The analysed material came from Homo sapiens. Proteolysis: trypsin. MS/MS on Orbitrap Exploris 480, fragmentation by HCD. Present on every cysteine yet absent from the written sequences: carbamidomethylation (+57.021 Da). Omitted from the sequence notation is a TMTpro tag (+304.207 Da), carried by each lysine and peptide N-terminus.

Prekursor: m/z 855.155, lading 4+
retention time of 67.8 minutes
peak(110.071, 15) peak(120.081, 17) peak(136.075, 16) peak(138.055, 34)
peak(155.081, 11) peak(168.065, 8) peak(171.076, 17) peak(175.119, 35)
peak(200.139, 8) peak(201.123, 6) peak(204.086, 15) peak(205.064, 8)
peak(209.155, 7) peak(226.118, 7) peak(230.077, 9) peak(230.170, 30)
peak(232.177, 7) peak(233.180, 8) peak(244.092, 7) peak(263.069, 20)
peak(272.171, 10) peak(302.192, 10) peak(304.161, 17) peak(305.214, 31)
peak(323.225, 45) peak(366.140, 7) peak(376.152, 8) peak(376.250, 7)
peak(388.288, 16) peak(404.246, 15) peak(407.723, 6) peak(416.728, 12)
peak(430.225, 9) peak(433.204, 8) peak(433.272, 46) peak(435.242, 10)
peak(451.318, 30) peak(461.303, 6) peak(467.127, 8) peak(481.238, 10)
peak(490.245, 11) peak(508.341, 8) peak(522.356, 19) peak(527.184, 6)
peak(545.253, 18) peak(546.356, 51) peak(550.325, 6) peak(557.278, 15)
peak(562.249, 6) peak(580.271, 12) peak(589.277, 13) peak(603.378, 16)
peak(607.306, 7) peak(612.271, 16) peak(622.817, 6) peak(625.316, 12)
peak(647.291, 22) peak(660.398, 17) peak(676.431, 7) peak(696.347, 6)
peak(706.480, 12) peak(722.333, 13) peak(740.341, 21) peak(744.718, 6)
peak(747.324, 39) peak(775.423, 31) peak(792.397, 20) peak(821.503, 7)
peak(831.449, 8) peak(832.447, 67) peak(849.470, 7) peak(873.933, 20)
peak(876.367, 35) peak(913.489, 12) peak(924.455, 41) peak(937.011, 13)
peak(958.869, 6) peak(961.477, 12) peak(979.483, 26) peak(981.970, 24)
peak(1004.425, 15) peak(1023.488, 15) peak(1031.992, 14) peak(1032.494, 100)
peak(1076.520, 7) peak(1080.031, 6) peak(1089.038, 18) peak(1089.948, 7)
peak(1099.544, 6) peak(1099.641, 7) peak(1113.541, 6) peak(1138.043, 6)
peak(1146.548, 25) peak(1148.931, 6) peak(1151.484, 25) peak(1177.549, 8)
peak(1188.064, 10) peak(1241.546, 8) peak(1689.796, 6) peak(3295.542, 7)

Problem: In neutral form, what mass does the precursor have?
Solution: 3416.591 Da [(m/z − 1.00728) × 4].

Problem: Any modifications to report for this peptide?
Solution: Yes; oxidation on M7 and oxidation on M8.

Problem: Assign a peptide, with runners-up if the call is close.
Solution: QIGGDGM[Oxidation]M[Oxidation]DITDTYKFQEGQEEER (confidence 99%)

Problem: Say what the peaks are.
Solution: Imm-F at 120.081, Imm-Y at 136.075, y1 at 175.119, int(GM[Oxidation]) at 205.064, int(GGD) at 230.077, int(M[Oxidation]D) at 263.069, y2 at 304.161, cleaved tag at 305.214, int(M[Oxidation]DI) at 376.152, y3 at 433.204, b1 at 433.272, int(DGM[Oxidation]M[Oxidation]) at 467.127, b2 at 546.356, y4 at 562.249, b3 at 603.378, b4 at 660.398, y6 at 747.324, b5 at 775.423, y10++ at 792.397, b6 at 832.447, y11++ at 873.933, y7 at 876.367, y12++ at 924.455, b7-H2O at 961.477, b7 at 979.483, y13++ at 981.970, y8 at 1004.425, y14-H2O++ at 1023.488, y14++ at 1032.494, y15-H2O++ at 1080.031, y15++ at 1089.038, y16-NH3++ at 1138.043, y16++ at 1146.548, y9 at 1151.484, b9-CH4SO at 1177.549, b9 at 1241.546

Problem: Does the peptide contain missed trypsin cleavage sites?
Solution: After K15; 1 in total.

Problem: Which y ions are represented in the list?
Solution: y1, y2, y3, y4, y6, y7, y8, y9, y10, y11, y12, y13, y14, y15 and y16.

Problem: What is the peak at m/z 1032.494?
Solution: mz=1032.494; ion=y14++; description=the last 14 residues (TDTYKFQEGQEEER), charge 2+